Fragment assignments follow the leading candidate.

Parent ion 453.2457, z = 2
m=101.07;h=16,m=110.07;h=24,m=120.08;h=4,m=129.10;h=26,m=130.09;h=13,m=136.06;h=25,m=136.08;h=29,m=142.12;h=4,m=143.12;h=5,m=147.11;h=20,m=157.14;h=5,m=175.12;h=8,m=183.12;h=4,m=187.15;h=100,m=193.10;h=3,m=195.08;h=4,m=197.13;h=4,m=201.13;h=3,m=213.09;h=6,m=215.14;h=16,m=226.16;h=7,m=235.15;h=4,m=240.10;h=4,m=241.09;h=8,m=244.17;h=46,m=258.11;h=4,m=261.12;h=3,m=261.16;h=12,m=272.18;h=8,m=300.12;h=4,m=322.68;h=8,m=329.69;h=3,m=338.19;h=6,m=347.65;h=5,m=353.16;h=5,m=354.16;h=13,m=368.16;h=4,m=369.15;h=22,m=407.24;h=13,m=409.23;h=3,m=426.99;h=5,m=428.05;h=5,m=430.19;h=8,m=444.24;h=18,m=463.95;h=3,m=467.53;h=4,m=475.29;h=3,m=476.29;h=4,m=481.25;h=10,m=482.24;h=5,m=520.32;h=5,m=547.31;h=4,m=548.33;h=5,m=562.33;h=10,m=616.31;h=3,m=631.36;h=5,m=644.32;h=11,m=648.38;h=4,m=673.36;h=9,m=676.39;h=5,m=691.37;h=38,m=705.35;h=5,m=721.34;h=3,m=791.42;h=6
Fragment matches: 101.07 (a1), 129.10 (y1-H2O), 130.09 (y1-NH3), 136.08 (imm Y), 147.11 (y1), 226.16 (y2-H2O), 240.10 (b2-H2O), 241.09 (b2-NH3), 244.17 (y2), 258.11 (b2), 368.16 (b3-H2O), 369.15 (b3-NH3), 407.24 (y3), 444.24 (parent-H2O(2+)), 481.25 (b4-H2O), 482.24 (b4-NH3), 520.32 (y4), 631.36 (y5-NH3), 648.38 (y5)
Rank 1: QEQLYPK (very high, 99%)
Modifications: none
Chemical formula: C41H64N10O13
Precursor error: +12.6 ppm
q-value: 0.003
Precursor neutral mass: 904.477 Da
Order not shown by the fragments: Q1-E2

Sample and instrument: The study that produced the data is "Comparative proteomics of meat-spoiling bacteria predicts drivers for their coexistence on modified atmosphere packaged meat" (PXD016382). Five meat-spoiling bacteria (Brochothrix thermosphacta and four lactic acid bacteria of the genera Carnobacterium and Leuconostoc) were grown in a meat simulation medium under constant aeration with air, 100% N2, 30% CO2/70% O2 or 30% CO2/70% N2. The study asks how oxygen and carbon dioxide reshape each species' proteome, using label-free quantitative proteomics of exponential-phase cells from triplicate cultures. Protein cleavage by trypsin. The instrument in this experiment was Q Exactive HF-X; ions were fragmented by HCD.